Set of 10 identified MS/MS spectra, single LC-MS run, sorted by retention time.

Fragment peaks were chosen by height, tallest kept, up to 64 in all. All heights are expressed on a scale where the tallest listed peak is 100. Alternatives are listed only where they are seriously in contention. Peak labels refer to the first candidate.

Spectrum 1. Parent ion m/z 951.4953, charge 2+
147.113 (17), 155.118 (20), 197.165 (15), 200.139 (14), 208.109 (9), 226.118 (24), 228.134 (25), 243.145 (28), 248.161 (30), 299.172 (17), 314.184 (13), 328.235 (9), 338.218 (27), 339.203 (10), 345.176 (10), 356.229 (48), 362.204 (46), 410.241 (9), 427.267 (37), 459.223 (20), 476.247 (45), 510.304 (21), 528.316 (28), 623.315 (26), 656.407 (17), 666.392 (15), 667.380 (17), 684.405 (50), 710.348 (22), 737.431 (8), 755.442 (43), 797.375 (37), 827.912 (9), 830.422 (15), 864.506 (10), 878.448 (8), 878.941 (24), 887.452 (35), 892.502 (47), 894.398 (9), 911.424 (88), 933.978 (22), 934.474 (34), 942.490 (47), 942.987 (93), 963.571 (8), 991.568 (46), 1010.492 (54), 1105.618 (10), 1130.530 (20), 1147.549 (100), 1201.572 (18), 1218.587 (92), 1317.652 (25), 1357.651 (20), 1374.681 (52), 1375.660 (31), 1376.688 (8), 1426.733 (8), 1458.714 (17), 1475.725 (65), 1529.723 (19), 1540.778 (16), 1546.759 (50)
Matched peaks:
* 147.11 = y1+
* 200.14 = internal NI-CO
* 226.12 = b2-NH3+
* 228.13 = internal NI
* 243.15 = b2+
* 248.16 = y2+
* 299.17 = internal NIA
* 328.24 = a3+
* 338.22 = b3-H2O+
* 339.20 = b3-NH3+
* 345.18 = y3-NH3+
* 356.23 = b3+
* 362.20 = y3+
* 410.24 = b4-NH3+
* 427.27 = b4+
* 459.22 = y4-NH3+
* 476.25 = y4+
* 510.30 = b5-H2O+
* 528.32 = b5+
* 623.32 = y5+
* 656.41 = a7+
* 666.39 = b7-H2O+
* 667.38 = b7-NH3+
* 684.41 = b7+
* 710.35 = y6+
* 737.43 = b8-H2O+
* 755.44 = b8+
* 797.38 = y7+
* 827.91 = b16++
* 830.42 = y16++
* 864.51 = a9+
* 878.45 = b17++
* 878.94 = y17-NH3++
* 887.45 = y17++
* 892.50 = b9+
* 894.40 = y8-NH3+
* 911.42 = y8+
* 942.49 = parent-H2O++
* 942.99 = parent-NH3++
* 963.57 = a10+
* 991.57 = b10+
* 1010.49 = y9+
* 1105.62 = b11+
* 1130.53 = y10-NH3+
* 1147.55 = y10+
* 1201.57 = y11-NH3+
* 1218.59 = y11+
* 1317.65 = y12+
* 1357.65 = y13-NH3+
* 1374.68 = y13+
* 1426.73 = b14+
* 1475.73 = y14+
* 1529.72 = y15-NH3+
* 1540.78 = b15+
* 1546.76 = y15+
Top hit: KNIATGVAHVNSSFNNTK [0.99]

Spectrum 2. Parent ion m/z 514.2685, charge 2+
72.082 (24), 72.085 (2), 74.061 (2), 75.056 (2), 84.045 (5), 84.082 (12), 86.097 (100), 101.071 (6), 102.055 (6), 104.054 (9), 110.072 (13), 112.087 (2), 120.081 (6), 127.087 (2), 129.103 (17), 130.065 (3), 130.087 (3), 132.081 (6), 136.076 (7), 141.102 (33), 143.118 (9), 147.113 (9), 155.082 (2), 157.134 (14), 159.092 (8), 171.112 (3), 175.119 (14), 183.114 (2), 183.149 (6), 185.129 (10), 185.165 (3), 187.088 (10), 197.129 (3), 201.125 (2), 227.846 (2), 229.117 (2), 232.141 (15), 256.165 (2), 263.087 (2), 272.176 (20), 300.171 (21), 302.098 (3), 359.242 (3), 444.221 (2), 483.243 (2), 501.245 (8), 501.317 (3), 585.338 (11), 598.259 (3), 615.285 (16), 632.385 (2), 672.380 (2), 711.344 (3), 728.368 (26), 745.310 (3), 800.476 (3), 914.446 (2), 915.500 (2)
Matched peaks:
* 86.10 = Imm-L/I
* 112.09 = Imm-R-NH3
* 127.09 = internal GP-CO
* 155.08 = internal GP
* 159.09 = Imm-W
* 175.12 = y1+
* 232.14 = y2+
* 272.18 = a2+
* 300.17 = b2+
* 444.22 = y4+
* 501.25 = y5+
* 598.26 = y6-NH3+
* 615.29 = y6+
* 711.34 = y7-NH3+
* 728.37 = y7+
* 914.45 = y8+
Top hit: LWLNGPDGR [0.99]

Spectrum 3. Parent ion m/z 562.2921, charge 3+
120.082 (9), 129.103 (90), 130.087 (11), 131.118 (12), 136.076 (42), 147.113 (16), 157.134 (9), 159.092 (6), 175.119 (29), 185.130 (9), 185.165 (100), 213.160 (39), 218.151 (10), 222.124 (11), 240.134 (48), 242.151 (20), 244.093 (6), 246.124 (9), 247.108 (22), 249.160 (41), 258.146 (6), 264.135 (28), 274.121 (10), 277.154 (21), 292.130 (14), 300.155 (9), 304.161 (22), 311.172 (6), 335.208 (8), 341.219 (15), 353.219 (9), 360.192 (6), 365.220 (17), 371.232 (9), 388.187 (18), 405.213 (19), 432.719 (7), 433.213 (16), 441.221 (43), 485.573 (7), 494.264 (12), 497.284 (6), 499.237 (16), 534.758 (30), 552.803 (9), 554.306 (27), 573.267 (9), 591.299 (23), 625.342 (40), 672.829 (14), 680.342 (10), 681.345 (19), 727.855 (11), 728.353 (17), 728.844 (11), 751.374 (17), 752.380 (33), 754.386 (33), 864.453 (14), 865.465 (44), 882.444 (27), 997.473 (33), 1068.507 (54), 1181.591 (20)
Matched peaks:
* 136.08 = Imm-Y
* 157.13 = internal LA-CO
* 175.12 = y1+
* 185.13 = internal LA
* 185.17 = a2+
* 213.16 = b2+
* 242.15 = internal LQ
* 244.09 = internal DQ
* 249.16 = internal YL-CO
* 264.14 = internal QY-CO
* 277.15 = internal YL
* 292.13 = internal QY
* 300.16 = internal LAD
* 304.16 = y2+
* 341.22 = b3+
* 405.21 = internal LQY
* 432.72 = y7-H2O++
* 433.21 = y7-NH3++
* 441.22 = y3+
* 499.24 = y8++
* 534.76 = y9++
* 554.31 = y4+
* 591.30 = y10++
* 625.34 = y5+
* 672.83 = y11++
* 727.86 = y12-H2O++
* 728.35 = y12-NH3++
* 754.39 = y6+
* 882.44 = y7+
* 997.47 = y8+
* 1068.51 = y9+
* 1181.59 = y10+
Top hit: VLQYLADQEALHER [0.99]

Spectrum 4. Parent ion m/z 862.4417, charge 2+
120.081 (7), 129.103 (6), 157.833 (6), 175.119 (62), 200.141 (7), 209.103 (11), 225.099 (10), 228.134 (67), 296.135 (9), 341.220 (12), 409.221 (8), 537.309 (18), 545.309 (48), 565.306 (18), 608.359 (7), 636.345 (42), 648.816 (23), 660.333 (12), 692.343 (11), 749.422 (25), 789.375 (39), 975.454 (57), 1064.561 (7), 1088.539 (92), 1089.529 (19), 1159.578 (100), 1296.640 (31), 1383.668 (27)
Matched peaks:
* 175.12 = y1+
* 200.14 = a2+
* 209.10 = internal HA
* 225.10 = internal SH
* 228.13 = b2+
* 296.14 = internal SHA
* 341.22 = b3+
* 409.22 = internal LSHA
* 545.31 = y5+
* 565.31 = b5+
* 636.35 = b6+
* 648.82 = y11++
* 660.33 = y6+
* 692.34 = y12++
* 749.42 = b7+
* 789.38 = y7+
* 975.45 = y8+
* 1064.56 = b9+
* 1088.54 = y9+
* 1159.58 = y10+
* 1296.64 = y11+
* 1383.67 = y12+
Top hit: INLSHALWEDAAIDR [0.99]

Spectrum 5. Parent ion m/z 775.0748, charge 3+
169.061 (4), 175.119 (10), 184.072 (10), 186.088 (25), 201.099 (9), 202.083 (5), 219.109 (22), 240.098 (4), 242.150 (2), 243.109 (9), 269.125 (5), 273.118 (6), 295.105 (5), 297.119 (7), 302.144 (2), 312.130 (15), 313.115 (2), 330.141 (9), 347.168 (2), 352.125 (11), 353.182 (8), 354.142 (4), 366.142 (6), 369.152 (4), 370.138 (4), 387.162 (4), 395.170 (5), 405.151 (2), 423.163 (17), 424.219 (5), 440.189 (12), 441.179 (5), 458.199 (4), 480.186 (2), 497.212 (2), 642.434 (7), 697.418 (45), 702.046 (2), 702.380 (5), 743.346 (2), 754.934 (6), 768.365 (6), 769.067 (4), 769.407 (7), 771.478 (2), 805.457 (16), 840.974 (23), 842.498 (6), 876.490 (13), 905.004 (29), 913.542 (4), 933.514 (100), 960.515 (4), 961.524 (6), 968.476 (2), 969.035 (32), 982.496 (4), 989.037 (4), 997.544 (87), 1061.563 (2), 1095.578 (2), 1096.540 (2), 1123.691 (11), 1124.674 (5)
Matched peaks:
* 175.12 = y1+
* 184.07 = b3-H2O+
* 186.09 = internal GQ
* 202.08 = b3+
* 242.15 = internal LQ
* 243.11 = internal GQG
* 273.12 = internal SGQ
* 302.14 = a4+
* 312.13 = b4-H2O+
* 313.12 = b4-NH3+
* 330.14 = b4+
* 369.15 = b5-H2O+
* 370.14 = b5-NH3+
* 387.16 = b5+
* 440.19 = b6-H2O+
* 441.18 = b6-NH3+
* 458.20 = b6+
* 497.21 = b7-H2O+
* 642.43 = y5+
* 697.42 = y12++
* 754.93 = y13++
* 768.37 = b18-NH3++
* 769.07 = parent-H2O+++
* 769.41 = parent-NH3+++
* 771.48 = y6+
* 805.46 = y14++
* 840.97 = y15++
* 842.50 = y7+
* 876.49 = y16++
* 905.00 = y17++
* 913.54 = y8+
* 933.51 = y18++
* 960.52 = y19-NH3++
* 969.04 = y19++
* 989.04 = y20-NH3++
* 997.54 = y20++
* 1061.56 = y21++
* 1123.69 = y10+
Top hit: GSGQGAGGAATDNRPIAAEILQLR [0.99]

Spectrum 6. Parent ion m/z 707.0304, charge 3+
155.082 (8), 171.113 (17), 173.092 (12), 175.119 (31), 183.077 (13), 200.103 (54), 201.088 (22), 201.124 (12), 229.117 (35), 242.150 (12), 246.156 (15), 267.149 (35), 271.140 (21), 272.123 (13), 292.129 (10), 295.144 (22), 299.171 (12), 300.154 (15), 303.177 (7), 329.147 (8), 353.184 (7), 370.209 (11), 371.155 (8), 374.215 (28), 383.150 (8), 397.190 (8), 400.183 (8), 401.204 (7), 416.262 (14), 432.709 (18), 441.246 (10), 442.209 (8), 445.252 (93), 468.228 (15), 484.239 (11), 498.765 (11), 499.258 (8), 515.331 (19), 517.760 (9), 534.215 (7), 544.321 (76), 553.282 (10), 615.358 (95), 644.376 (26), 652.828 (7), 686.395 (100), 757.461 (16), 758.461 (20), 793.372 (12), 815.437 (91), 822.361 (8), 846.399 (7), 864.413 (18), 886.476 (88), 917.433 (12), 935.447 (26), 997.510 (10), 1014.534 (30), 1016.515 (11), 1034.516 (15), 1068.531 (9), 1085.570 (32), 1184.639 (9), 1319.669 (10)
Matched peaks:
* 155.08 = internal AT-H2O
* 171.11 = internal AV
* 173.09 = internal AT
* 175.12 = y1+
* 183.08 = internal AE-H2O
* 200.10 = internal QA
* 201.09 = internal AE
* 201.12 = a2+
* 229.12 = b2+
* 242.15 = internal AAV
* 246.16 = y2+
* 271.14 = internal QAA
* 272.12 = internal AEA
* 292.13 = internal YQ
* 299.17 = internal VAQ
* 300.15 = b3+
* 329.15 = internal QAE
* 370.21 = internal QAAV
* 374.22 = y3+
* 400.18 = internal AQAE
* 401.20 = b4+
* 445.25 = y4+
* 484.24 = b5-H2O+
* 498.77 = y10-H2O++
* 499.26 = y10-NH3++
* 544.32 = y5+
* 615.36 = y6+
* 686.40 = y7+
* 793.37 = b7+
* 815.44 = y8+
* 846.40 = b8-H2O+
* 864.41 = b8+
* 886.48 = y9+
* 917.43 = b9-H2O+
* 935.45 = b9+
* 997.51 = y10-NH3+
* 1014.53 = y10+
* 1016.52 = b10-H2O+
* 1034.52 = b10+
* 1085.57 = y11+
* 1184.64 = y12+
Top hit: IDATTYQAAVAQAEAAVAQAR [0.99]

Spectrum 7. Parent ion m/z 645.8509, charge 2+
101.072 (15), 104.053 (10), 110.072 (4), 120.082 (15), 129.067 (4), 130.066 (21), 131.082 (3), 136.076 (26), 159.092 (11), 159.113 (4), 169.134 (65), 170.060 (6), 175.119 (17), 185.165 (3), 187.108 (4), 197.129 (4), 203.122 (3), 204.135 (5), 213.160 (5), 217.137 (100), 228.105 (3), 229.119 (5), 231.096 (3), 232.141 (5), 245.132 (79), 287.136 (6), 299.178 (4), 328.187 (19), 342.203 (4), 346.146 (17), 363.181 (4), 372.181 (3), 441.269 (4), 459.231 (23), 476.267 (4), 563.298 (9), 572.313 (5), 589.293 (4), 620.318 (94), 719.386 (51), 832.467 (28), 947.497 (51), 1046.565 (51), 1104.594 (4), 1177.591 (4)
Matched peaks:
* 104.05 = Imm-M
* 175.12 = y1+
* 185.17 = internal LV-CO
* 213.16 = internal LV
* 217.14 = a2+
* 229.12 = internal DL
* 232.14 = y2+
* 245.13 = b2+
* 328.19 = internal VDL
* 346.15 = internal MVD
* 363.18 = y3+
* 459.23 = b4+
* 476.27 = y4+
* 563.30 = y5+
* 572.31 = b5+
* 620.32 = y6+
* 719.39 = y7+
* 832.47 = y8+
* 947.50 = y9+
* 1046.57 = y10+
Top hit: LMVDLVGSLMGR [0.99]

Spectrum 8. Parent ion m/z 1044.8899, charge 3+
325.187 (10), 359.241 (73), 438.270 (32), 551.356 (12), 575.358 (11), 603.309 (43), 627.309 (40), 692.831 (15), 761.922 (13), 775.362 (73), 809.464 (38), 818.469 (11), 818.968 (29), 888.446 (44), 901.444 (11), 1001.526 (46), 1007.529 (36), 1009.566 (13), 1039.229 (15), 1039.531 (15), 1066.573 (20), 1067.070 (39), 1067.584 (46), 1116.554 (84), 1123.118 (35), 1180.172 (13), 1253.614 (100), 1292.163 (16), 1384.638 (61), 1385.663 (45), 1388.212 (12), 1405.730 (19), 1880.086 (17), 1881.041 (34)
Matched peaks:
* 325.19 = internal PIN
* 359.24 = y3+
* 438.27 = b4+
* 551.36 = b5+
* 603.31 = y5+
* 627.31 = y11++
* 692.83 = y12++
* 775.36 = y7+
* 809.46 = b15-H2O++
* 818.47 = b15++
* 888.45 = y8+
* 1001.53 = y9+
* 1039.23 = parent-NH3+++
* 1066.57 = b19++
* 1067.07 = b19++ M+1
* 1116.55 = y10+
* 1123.12 = b20++
* 1253.61 = y11+
* 1384.64 = y12+
Top hit: LPINITIRPLAC(cam)TATIMHDLIGDEDLAR [0.90]

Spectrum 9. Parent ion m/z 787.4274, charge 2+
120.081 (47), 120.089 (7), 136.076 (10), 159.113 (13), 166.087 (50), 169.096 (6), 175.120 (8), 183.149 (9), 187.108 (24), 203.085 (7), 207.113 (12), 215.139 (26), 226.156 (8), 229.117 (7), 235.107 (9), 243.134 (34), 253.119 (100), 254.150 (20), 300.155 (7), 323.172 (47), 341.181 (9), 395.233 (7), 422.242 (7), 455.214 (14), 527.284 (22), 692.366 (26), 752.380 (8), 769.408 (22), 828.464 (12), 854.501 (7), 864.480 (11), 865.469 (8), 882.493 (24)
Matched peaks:
* 120.08 = Imm-F
* 159.11 = internal VS-CO
* 166.09 = y1+
* 169.10 = internal VS-H2O
* 187.11 = internal VS
* 215.14 = a2+
* 235.11 = y2-H2O+
* 243.13 = b2+
* 253.12 = y2+
* 254.15 = internal PGV
* 300.16 = internal IGE
* 341.18 = internal PGVS
* 395.23 = b4-H2O+
* 527.28 = internal PGVSVS
* 692.37 = y7+
* 752.38 = b7-NH3+
* 769.41 = b7+
* 854.50 = a8+
* 864.48 = b8-H2O+
* 865.47 = b8-NH3+
* 882.49 = b8+
Top hit: ELIGELNLPGVSVSF [0.90]

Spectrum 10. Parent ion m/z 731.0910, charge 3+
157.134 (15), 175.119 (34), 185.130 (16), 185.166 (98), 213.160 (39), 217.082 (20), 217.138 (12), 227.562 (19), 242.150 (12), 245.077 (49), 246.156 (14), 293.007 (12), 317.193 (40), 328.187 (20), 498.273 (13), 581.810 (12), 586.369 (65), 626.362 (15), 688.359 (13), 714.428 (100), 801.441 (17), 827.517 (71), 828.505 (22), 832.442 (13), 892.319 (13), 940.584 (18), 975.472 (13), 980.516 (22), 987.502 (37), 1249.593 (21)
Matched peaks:
* 157.13 = internal AL-CO
* 175.12 = y1+
* 185.13 = internal AL
* 185.17 = internal VL-CO
* 213.16 = internal VL
* 242.15 = internal LQ
* 246.16 = y2+
* 317.19 = y3+
* 581.81 = b11-H2O++
* 586.37 = y6+
* 626.36 = b5+
* 714.43 = y7+
* 827.52 = y8+
* 940.58 = y9+
* 980.52 = b9+
Top hit: LRDLQGPEALSALLQGVLAAR [0.90]

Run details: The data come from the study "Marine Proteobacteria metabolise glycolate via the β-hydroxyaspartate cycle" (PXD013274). Source species: Paracoccus denitrificans PD1222. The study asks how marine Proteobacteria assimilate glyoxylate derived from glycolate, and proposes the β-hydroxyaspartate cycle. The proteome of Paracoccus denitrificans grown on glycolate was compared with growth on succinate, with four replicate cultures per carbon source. Recorded for this sample: strain: PD1222; material: cells; time: mid-exponential phase; extract: SDS lysate, tryptic peptides (SP3). The peptides result from digestion with trypsin. What were the spectra measured on? Q Exactive.